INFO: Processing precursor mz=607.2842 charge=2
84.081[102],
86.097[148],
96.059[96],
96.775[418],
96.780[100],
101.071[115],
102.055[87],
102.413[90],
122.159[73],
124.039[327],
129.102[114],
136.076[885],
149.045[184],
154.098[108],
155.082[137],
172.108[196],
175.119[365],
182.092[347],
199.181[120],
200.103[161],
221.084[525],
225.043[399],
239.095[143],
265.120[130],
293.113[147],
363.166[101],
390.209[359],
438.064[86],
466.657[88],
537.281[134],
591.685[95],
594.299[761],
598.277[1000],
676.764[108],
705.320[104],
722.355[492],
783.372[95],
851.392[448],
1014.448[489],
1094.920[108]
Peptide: QAYEQGFSQR - firm
Organism: Escherichia coli
Observed mass: 1212.554 Da
Order not fixed by the main ion series: Q1-A2, S8-Q9
Fragment matches: a1 at 101.071; immonium E at 102.055; immonium Y at 136.076; a2 at 172.108; y1 at 175.119; b2-H2O at 182.092; b2 at 200.103; int YE-CO at 265.120; int YE at 293.113; b3 at 363.166; y3 at 390.209; y4 at 537.281; y5 at 594.299; precursor-H2O^2+ at 598.277; y6 at 722.355; y7 at 851.392

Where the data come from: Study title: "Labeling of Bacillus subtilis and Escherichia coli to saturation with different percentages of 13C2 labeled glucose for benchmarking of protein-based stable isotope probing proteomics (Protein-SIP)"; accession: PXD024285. The study covers Escherichia coli and Bacillus subtilis subsp. subtilis 6051-HGW. Sample conditions: strain: K12; material: cells; medium: M9 minimal medium with glucose; treatment: glucose-2-13C labeling; dose: 0% 13C2 glucose (natural abundance). The proteins had been digested by trypsin. The peptide ions were fragmented by HCD; the mass spectrometer was Q Exactive Plus.